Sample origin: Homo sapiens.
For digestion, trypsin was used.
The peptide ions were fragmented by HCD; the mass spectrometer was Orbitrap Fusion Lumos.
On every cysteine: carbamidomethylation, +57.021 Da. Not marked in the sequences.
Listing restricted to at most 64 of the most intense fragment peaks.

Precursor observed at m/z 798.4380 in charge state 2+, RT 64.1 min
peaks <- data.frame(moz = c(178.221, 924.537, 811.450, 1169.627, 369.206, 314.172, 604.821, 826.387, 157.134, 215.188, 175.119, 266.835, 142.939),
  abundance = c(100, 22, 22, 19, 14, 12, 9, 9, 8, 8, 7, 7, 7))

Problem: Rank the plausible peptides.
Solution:
1. ALELNMLSLK(gg)GHR | 0.99

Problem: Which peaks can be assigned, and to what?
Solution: a2 at 157.13, y1 at 175.12, b3 at 314.17, y3 at 369.21, y6 at 811.45, y7 at 924.54, y9 at 1169.63

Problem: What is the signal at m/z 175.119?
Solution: At m/z 175.119 the ion is y1, which denotes the last residue (R), charge 1+.